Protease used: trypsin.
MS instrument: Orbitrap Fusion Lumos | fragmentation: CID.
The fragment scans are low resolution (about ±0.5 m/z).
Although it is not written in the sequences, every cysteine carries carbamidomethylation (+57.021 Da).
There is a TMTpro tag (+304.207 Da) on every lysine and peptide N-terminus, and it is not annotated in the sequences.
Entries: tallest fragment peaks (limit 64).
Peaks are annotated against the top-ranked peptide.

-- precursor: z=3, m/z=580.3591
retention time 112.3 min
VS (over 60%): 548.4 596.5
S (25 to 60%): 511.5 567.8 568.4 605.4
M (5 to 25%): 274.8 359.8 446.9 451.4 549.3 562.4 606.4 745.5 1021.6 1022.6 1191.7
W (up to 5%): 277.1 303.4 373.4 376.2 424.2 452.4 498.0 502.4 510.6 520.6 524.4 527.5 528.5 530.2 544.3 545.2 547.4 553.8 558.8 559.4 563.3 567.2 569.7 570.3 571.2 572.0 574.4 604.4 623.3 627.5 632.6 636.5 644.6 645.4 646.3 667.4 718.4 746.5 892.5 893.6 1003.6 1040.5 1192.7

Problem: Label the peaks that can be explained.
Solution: y(1) +K (451.4), y(2) +P (548.4), y(2)^2 (274.8), y(3) +G (605.4), y(3)^2 (303.4), y(4) +I (718.4), y(4)^2 (359.8), y(7)^2 +VFE (547.4), b(3) +IVE (646.3), b(4) +V (745.5), b(5) +F (892.5), b(5)^2 (446.9), b(6) +E (1021.6), b(6)^2 (511.5), b(7)^2 +I (567.8), b(8) +G (1191.7), b(8)^2 (596.5), b(7)-H2O^2 (558.8), y(1) iso1 (452.4), y(2) iso1 (549.3), y(3) iso1 (606.4), b(4) iso1 (746.5), b(5) iso1 (893.6), b(6) iso1 (1022.6), b(8) iso1 (1192.7)

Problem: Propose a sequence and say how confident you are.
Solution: IVEVFEIGPK
Posterior probability: 0.99

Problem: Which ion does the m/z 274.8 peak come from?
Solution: The ion y(2)^2 accounts for m/z 274.8: the last 2 residues (PK), charge 2+.